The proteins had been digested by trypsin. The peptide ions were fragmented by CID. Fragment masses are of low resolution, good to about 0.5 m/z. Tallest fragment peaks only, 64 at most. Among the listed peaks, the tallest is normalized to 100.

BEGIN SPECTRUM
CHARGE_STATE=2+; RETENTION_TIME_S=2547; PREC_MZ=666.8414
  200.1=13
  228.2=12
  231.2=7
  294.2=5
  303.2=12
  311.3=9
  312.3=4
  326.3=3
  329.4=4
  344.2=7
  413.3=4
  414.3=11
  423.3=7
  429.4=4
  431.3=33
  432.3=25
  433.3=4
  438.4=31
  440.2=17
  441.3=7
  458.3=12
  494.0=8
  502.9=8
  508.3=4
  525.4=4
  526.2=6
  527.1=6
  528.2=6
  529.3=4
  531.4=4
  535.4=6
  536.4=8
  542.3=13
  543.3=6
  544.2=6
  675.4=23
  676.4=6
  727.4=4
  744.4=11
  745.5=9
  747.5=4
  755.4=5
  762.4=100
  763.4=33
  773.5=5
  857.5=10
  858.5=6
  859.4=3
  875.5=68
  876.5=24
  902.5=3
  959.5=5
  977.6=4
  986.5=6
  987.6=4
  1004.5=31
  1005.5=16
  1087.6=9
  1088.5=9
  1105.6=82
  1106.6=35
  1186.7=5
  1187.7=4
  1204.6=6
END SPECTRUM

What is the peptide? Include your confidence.
NITELSDEQRK (0.99)

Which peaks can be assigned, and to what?
200.1 = a2, 228.2 = b2, 303.2 = y2, 311.3 = b3-H2O, 413.3 = y3-H2O, 414.3 = y3-NH3, 431.3 = y3, 438.4 = y7++, 440.2 = b4-H2O, 458.3 = b4, 494.0 = y8-H2O++, 502.9 = y8++, 542.3 = y4-H2O, 675.4 = y5, 676.4 = y5 13C, 744.4 = y6-H2O, 755.4 = b7-H2O, 762.4 = y6, 763.4 = y6 13C, 773.5 = b7, 857.5 = y7-H2O, 875.5 = y7, 876.5 = y7 13C, 902.5 = b8, 986.5 = y8-H2O, 1004.5 = y8, 1005.5 = y8 13C, 1087.6 = y9-H2O, 1088.5 = y9-NH3, 1105.6 = y9, 1106.6 = y9 13C, 1186.7 = b10, 1187.7 = b10 13C

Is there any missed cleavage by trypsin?
1 left uncut: after R10.

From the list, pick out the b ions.
b2, b4, b7, b8 and b10.

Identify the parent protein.
Probable transcriptional regulatory protein Bd1964 (Bd1964, P62033, Bdellovibrio bacteriovorus), residues 200 to 210.

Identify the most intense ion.
At m/z 762.4 the ion is y6, which denotes the last 6 residues (SDEQRK), charge 1+.